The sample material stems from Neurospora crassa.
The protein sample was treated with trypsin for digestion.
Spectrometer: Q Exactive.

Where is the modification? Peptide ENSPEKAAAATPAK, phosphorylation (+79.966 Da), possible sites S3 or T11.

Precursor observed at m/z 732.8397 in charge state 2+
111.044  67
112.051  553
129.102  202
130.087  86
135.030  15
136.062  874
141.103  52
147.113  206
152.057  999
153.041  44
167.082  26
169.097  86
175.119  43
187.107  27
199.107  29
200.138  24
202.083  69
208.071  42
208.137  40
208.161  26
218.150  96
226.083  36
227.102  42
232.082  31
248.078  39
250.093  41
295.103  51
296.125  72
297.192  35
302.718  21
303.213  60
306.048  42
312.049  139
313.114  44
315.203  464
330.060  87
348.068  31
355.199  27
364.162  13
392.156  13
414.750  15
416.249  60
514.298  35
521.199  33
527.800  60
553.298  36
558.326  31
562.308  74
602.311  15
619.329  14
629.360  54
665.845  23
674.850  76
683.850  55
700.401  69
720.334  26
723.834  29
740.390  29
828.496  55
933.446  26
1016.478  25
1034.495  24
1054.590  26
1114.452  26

The site that agrees with y(4) at 416.249, y(11) 2+ at 527.800 and y(8) at 700.401 is S3 and not T11. The site is S3, and the peptide is written ENS[Phospho]PEKAAAATPAK.

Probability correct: 99%
Annotated peaks:
147.113  y(1)
218.150  y(2)
315.203  y(3)
416.249  y(4)
558.326  y(6)
629.360  y(7)
700.401  y(8)
828.496  y(9)
414.750  y(9) 2+
1054.590  y(11)
527.800  y(11) 2+
129.102  y(1)-H2O
130.087  y(1)-NH3
200.138  y(2)-H2O
297.192  y(3)-H2O
562.308  y(12)-H3PO4 2+
619.329  y(13)-H3PO4 2+
226.083  b(2)-H2O
313.114  b(3)-H3PO4
683.850  p-H3PO4 2+
723.834  p-H2O 2+
355.199  int(PEK)